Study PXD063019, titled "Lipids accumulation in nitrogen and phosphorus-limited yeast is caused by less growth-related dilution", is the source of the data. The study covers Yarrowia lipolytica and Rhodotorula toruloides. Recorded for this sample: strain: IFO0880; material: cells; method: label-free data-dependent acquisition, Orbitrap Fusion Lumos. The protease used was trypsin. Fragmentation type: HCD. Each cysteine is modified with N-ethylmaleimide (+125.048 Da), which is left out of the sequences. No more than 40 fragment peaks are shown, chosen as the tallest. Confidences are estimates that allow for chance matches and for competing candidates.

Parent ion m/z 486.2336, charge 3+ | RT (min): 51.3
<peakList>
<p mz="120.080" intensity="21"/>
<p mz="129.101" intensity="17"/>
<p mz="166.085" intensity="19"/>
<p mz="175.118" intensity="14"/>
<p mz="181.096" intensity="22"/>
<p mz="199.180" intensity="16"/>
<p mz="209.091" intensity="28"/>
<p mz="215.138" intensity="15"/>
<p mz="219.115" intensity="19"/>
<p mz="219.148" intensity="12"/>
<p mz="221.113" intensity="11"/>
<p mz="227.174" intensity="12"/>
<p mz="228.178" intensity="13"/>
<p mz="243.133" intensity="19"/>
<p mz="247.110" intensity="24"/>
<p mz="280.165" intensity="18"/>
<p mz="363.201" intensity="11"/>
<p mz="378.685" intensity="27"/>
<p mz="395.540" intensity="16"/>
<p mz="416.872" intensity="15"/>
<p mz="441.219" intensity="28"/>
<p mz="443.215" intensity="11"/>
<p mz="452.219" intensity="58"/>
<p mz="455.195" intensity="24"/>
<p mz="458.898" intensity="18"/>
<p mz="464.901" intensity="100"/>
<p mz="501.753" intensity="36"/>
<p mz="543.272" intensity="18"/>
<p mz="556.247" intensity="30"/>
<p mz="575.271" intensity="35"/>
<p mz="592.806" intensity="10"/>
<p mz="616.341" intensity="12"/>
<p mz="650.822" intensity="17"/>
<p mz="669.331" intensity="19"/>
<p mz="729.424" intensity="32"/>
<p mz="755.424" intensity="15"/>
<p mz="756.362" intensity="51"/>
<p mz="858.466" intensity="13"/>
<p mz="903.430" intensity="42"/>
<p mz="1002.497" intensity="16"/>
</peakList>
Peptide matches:
1) [-18.0106]-EPVM[+15.9949]VFSLDHER - moderate
Precursor neutral mass: 1455.679 Da
Peak identities:
immonium F	120.080
y1	175.118
a2	181.096
b2	209.091
int. VM[+15.9949]-CO	219.115
y3 2+	221.113
int. VM[+15.9949]	247.110
a3	280.165
y6 2+	378.685
y10 3+	416.872
y3	441.219
y7-H2O 2+	443.215
y7 2+	452.219
b4	455.195
parent-CH4SO 3+	464.901
y8 2+	501.753
y9-CH4SO 2+	543.272
y4	556.247
y9 2+	575.271
y5	669.331
y6	756.362
y7	903.430
y8	1002.497